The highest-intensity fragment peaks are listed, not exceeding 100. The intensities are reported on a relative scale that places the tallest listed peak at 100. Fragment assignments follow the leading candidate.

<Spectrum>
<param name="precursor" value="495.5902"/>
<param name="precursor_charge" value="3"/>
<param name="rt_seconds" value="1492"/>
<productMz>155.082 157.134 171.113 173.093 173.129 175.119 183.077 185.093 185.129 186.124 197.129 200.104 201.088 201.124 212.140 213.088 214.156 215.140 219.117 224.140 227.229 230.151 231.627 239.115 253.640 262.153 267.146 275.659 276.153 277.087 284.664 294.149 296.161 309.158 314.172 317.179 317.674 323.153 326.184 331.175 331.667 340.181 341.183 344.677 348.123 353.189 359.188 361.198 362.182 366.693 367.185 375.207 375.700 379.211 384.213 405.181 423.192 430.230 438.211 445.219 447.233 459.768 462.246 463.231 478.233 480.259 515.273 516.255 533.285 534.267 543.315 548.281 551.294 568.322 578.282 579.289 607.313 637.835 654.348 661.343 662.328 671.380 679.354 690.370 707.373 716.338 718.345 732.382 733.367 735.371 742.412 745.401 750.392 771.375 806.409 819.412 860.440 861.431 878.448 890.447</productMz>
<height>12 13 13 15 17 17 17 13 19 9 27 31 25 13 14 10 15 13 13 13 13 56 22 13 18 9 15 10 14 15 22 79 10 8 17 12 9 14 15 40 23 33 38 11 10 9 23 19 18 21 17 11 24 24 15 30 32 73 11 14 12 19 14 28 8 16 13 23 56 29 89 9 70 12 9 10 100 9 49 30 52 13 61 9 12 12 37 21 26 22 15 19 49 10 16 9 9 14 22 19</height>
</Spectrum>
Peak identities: 607.313 y5; 543.315 y5-64; 294.149 y2; 430.230 y4-64; 551.294 b5; 679.354 b6; 230.151 y2-64; 533.285 b5-18; 662.328 b6-17; 750.392 b7; 331.175 b6-18(2+); 718.345 y6-17; 340.181 b6(2+); 423.192 y3; 200.104 internal AQ; 661.343 b6-18; 405.181 y3-18; 534.267 b5-17; 463.231 b4-17; 733.367 b7-17; 201.088 internal AE; 375.700 b7(2+); 379.211 b3; 331.667 b6-17(2+); 359.188 y6-18(2+); 231.627 b4-18(2+); 878.448 b8; 735.371 y6; 732.382 b7-18; 366.693 b7-18(2+); 185.129 internal LA; 361.198 b3-18; 362.182 b3-17; 183.077 internal AE-18; 367.185 b7-17(2+); 314.172 internal LAE; 806.409 y7; 480.259 b4; 267.146 b5-18(2+); 173.093 internal TA; 214.156 a2; 742.412 y7-64; 277.087 internal EM[+15.9949]; 462.246 b4-18; 276.153 b5(2+); 861.431 b8-17; 239.115 internal HT; 157.134 internal LA-28; 224.140 b2-18; 155.082 internal TA-18; 438.211 internal HTAQ; 348.123 internal AEM[+15.9949]; 296.161 internal LAE-18; 860.440 b8-18
Likeliest peptide: QLHTAQAQLAEM[+15.9949]K
Match confidence: near certain, 99%
Also possible: none close
Mods: oxidation on M12
Calculated monoisotopic mass: 1483.7453 Da
Share of listed intensity explained: 70%
Cleavages seen: 8 of 12
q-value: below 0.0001
Protein match: Myosin-9a isoform X1 (myh9a, A0A8M2BD16)
Species: Danio rerio
Order not shown by the fragments: Q1-H3, L9-A10, M12-K13

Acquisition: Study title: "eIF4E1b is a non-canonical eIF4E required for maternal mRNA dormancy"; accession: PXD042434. The sample was sourced from Danio rerio. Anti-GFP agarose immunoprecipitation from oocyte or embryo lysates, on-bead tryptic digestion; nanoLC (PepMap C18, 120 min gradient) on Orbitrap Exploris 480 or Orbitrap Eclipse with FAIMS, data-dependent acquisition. The sample was digested using trypsin. The method of fragmentation was HCD.